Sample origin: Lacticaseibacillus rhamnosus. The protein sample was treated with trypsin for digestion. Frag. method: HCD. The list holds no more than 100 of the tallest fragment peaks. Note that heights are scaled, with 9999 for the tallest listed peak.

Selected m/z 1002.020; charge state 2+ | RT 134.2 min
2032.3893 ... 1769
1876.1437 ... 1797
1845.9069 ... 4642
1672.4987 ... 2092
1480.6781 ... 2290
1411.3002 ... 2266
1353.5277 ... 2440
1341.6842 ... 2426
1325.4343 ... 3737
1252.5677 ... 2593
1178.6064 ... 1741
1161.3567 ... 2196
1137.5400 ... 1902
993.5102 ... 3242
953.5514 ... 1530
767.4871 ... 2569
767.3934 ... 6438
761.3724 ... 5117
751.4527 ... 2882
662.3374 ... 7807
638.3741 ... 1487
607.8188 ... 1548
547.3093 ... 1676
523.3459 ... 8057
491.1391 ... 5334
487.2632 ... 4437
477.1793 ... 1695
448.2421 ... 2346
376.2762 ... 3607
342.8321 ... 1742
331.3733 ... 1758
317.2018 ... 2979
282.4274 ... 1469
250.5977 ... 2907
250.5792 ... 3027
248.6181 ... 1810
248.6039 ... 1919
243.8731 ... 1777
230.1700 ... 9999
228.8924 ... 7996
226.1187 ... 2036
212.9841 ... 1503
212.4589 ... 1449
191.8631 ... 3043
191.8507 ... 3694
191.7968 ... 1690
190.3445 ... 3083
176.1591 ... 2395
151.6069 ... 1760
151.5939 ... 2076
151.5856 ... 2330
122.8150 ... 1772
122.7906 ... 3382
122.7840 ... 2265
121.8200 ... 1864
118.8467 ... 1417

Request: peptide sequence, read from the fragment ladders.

The precursor at m/z 1002.020, charge 2+, has a neutral mass of 2002.025 Da.

With water plus a proton (19.018) as the starting point, the y ladder from the C-terminus reads:
y1 376.2762: +357.2584 = K(+229.16)
y2 523.3459: +147.0697 = F
y3 638.3741: +115.0282 = D
y4 751.4527: +113.0786 = L/I
y(n) 1341.6842: +590.2315 = unidentified residues
Subtracting the last y ion from MH+: 661.35 = unidentified residues

b series read N-terminus first; origin at a proton (1.007):
b1 317.2018: +316.1945 = S with the terminal +229.16
b2 448.2421: +131.0403 = M
b3 547.3093: +99.0672 = V
b4 662.3374: +115.0281 = D
b(n) 1137.5400: +475.2026 = unidentified residues
b(n) 1252.5677: +115.0277 = D
b(n) 1480.6781: +228.1104 = a gap (could be D + L/I, or E + V, or M + P, in either order)
Final b -> MH+ less water: 504.34 = a gap (could be F + K(+229.16), in either order)

Sequence with mass gaps: [TMT6plex]-SMVD(475.2026 Da)DLDFK[TMT6plex]. I and L are not distinguished.

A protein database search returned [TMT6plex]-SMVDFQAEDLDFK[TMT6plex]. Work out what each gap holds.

475.2026: FQAE, 475.207 by calculation
The whole peptide comes to 2002.012 Da, against 2002.025 measured.

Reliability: very high, 99%
Labelled peaks: y1 at 376.2762 | y2 at 523.3459 | y3 at 638.3741 | y4 at 751.4527 | y9 at 1341.6842 | b1 at 317.2018 | b2 at 448.2421 | b3 at 547.3093 | b4 at 662.3374 | b8 at 1137.5400 | b9 at 1252.5677 | b11 at 1480.6781 | whole tag at 230.1700